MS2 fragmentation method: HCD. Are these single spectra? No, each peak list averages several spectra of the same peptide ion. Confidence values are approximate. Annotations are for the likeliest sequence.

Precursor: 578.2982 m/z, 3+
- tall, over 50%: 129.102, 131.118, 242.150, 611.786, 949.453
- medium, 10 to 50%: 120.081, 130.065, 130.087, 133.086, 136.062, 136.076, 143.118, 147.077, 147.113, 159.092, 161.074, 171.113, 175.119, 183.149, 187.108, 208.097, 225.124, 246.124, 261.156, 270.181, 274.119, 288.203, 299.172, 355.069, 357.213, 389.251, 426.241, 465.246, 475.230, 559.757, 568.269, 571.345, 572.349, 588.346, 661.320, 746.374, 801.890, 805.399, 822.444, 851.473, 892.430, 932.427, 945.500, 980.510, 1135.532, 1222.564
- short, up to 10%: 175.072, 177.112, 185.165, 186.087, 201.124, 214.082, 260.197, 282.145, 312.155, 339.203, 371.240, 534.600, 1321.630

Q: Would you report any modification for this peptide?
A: Yes (carbamidomethylation on C11).

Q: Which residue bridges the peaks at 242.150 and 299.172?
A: Observed difference: 57.022. Matching residue: glycine (G). Residue mass: 57.021.

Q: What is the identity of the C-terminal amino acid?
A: The residue is lysine (K).

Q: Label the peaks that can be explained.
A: 949.453 (y9) | 242.150 (b2) | 611.786 (y11²⁺) | 129.102 (y1-H2O) | 1222.564 (y11) | 299.172 (b3) | 159.092 (immonium W) | 746.374 (y14²⁺) | 171.113 (int GI) | 225.124 (b2-NH3) | 143.118 (int GI-CO) | 661.320 (y12²⁺) | 1135.532 (y10) | 568.269 (y10²⁺) | 147.113 (y1) | 892.430 (y8) | 261.156 (y2) | 805.399 (y7) | 130.087 (y1-NH3) | 270.181 (int GIV) | 246.124 (int SW-CO) | 389.251 (y3) | 475.230 (y9²⁺) | 801.890 (y15-NH3²⁺) | 274.119 (int SW) | 187.108 (int VS) | 588.346 (y5) | 932.427 (y9-NH3) | 357.213 (int GIVS) | 559.757 (y10-NH3²⁺) | 371.240 (y3-H2O) | 186.087 (int QG) | 1321.630 (y12) | 282.145 (b3-NH3)

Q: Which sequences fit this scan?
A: LQGIVSWGSGC[Carbamidomethyl]AQKNK
Est. probability: 99%

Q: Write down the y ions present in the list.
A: y1, y2, y3, y5, y7, y8, y9, y10, y11, y12 and y14.

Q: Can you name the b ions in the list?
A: b2 and b3.